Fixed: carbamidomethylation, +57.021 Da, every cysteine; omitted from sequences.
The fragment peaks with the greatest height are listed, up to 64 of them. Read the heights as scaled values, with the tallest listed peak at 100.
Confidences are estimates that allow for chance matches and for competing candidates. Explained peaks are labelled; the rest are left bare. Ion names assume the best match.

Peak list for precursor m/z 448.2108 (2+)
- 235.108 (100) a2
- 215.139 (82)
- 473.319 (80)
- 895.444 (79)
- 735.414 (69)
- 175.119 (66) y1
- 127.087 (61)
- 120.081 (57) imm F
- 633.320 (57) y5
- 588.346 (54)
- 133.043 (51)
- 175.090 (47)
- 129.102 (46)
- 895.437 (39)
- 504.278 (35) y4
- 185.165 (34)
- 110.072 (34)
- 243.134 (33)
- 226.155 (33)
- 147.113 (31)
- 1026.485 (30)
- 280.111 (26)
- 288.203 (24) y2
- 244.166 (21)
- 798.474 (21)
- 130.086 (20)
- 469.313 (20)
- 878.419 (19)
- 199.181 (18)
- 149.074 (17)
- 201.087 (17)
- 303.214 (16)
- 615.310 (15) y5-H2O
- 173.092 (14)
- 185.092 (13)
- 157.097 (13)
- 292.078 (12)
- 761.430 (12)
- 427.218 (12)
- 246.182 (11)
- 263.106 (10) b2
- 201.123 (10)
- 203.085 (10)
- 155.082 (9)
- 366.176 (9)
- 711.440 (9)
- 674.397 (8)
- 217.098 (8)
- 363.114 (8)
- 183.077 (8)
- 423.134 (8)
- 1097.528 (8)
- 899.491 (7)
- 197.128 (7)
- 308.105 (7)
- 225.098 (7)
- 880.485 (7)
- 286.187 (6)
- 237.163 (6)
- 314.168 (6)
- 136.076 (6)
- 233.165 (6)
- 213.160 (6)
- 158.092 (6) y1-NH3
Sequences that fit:
1. DFESELR: high
PTMs: none; Formula: C38H58N10O15; Calculated mass: 894.4083 Da; Bond coverage: 4 of 6; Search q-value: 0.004; Organism: Spodoptera frugiperda; Observed mass: 894.407 Da; Order not fixed by the main ion series: D1-F2, S4-E5

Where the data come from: Species listed for the study: Spodoptera frugiperda and Trichoplusia ni. Conditions of this sample: strain: Sf21; material: cells; extract: tryptic peptides, high pH reversed-phase prefractionated; method: MaxQuant Andromeda peak list, HCD FTMS. Cleaved with trypsin. Fragment peaks have been charge-reduced to 1+ wherever their charge could be determined.